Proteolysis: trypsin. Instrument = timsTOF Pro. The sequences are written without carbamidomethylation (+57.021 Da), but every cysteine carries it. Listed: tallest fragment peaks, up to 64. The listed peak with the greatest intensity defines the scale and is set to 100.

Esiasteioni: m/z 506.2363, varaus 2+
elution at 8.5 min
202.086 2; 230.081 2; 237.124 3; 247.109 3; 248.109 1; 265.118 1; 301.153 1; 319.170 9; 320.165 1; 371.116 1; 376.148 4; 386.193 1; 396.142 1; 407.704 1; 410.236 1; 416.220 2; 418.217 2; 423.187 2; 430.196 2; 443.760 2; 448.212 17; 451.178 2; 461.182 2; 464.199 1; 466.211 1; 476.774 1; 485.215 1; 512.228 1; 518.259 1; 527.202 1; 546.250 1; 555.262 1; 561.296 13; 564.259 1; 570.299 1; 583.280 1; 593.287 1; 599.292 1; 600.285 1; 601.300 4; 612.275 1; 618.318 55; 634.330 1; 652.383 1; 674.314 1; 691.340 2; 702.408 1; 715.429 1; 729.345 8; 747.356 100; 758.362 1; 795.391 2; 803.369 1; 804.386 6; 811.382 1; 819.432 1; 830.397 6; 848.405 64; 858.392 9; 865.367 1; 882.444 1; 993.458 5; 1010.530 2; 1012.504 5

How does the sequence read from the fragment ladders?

Precursor: m/z 506.2363; charge: 2+; neutral mass: 1010.458 Da.

y-ion ladder, read starting at the C-terminus, from H2O plus a proton (19.018):
y ion 319.170: +300.152 = an unread stretch
y ion 448.212: +129.042 = E
y ion 561.296: +113.084 = L/I
y ion 618.318: +57.022 = G
y ion 747.356: +129.038 = E
y ion 848.405: +101.049 = T
Gap from the last y ion to MH+: 163.06 = Y

We read the b series from the N-terminus, starting from a proton (1.007):
b2 265.118: +264.111 = possibly T + Y
b ion 451.178: +186.060 = possibly W, or A + D, or E + G
b ion 564.259: +113.081 = L/I

Putting the steps together: YTEGLE(300.152 Da). This is not a full sequence. Leu and Ile weigh the same, so both are written L.

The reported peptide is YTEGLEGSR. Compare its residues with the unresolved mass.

GSR weighs 300.155, for the gap of 300.152.
Peptide mass: 1010.467 Da (calculated).

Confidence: very high, 99%
Fragment annotation:
319.170: y3+
448.212: y4+
561.296: y5+
618.318: y6+
747.356: y7+
848.405: y8+
265.118: b2+
451.178: b4+
564.259: b5+
430.196: y4-H2O+
601.300: y6-NH3+
301.153: y6-NH3++
729.345: y7-H2O+
830.397: y8-H2O+
247.109: b2-H2O+
376.148: b3-H2O+
546.250: b5-H2O+
237.124: a2+
423.187: a4+